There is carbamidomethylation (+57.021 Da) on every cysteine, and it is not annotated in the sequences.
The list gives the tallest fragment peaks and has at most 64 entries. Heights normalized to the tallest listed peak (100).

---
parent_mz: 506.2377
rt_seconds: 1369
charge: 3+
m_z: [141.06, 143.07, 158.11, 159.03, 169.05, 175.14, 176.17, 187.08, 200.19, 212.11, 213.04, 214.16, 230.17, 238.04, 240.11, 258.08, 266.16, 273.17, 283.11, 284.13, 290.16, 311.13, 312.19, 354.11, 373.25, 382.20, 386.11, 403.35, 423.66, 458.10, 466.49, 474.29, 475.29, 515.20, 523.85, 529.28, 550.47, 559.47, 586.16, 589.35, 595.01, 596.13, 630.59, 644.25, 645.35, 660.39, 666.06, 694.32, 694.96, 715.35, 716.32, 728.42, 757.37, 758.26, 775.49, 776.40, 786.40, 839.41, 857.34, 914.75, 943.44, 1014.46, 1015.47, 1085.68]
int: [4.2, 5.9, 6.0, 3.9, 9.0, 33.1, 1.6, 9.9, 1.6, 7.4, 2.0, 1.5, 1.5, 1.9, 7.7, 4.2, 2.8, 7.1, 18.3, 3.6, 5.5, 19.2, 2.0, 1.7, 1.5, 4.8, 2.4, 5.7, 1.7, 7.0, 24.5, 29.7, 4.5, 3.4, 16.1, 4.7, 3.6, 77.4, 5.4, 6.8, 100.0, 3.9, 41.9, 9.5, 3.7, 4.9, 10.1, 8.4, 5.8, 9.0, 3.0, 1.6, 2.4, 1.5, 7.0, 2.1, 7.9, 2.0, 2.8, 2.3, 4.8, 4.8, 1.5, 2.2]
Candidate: EGAAAADRDADAIDR (0.99)
Monoisotopic mass: 1515.6914 Da
Explained intensity: 75%
Backbone bonds with an ion: 14 of 14
Source protein: F420-dependent glucose-6-phosphate dehydrogenase (fgd, A0QQJ4)
Residues: 213-227
Species: Mycolicibacterium smegmatis
Observed mass: 1515.691 Da
Residues the ladder does not order: none
Matched peaks: 175.14 is y(1), 290.16 is y(2), 403.35 is y(3), 474.29 is y(4), 589.35 is y(5), 660.39 is y(6), 775.49 is y(7), 466.49 is y(8)++, 523.85 is y(9)++, 559.47 is y(10)++, 595.01 is y(11)++, 630.59 is y(12)++, 666.06 is y(13)++, 694.32 is y(14)++, 187.08 is b(2), 258.08 is b(3), 857.34 is b(9), 158.11 is y(1)-NH3, 273.17 is y(2)-NH3, 757.37 is y(7)-H2O, 169.05 is b(2)-H2O, 240.11 is b(3)-H2O, 311.13 is b(4)-H2O, 382.20 is b(5)-H2O, 475.29 is y(4) M+1, 776.40 is y(7) M+1

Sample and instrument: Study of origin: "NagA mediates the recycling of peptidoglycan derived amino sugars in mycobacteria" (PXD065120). The sample comes from Mycolicibacterium smegmatis. Conditions of this sample: material: whole cells; medium: Middlebrook 7H9; time: mid-exponential phase (OD600 0.8); genotype: nagA deletion mutant. Protein digestion was performed with trypsin. The measurements were made on Orbitrap Fusion. The fragment scans are low resolution (about ±0.5 m/z).